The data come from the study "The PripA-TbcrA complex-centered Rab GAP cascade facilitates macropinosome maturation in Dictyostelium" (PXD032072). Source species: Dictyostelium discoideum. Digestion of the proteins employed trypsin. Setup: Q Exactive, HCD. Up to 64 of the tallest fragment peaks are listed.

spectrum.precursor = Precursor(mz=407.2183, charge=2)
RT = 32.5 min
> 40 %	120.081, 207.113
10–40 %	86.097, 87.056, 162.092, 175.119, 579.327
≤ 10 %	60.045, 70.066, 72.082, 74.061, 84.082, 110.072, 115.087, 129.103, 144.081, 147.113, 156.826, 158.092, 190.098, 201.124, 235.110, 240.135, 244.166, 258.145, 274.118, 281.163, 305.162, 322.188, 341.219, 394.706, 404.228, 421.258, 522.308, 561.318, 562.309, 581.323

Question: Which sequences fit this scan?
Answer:
1) SFGTVFR (99%)

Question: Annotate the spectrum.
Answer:
y1 +R: 175.119
y2 +F: 322.188
y3 +V: 421.258
y4 +T: 522.308
y5 +G: 579.327
b2 +SF: 235.110
y1-17: 158.092
y2-17: 305.162
y3-17: 404.228
y5-18: 561.318
y5-18^2: 281.163
b3-18: 274.118
a1: 60.045
a2: 207.113
int. TV: 201.124
int. GTV-18: 240.135
int. GTV: 258.145
immonium V: 72.082
immonium T: 74.061
immonium F: 120.081

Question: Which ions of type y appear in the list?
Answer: y1, y2, y3, y4 and y5.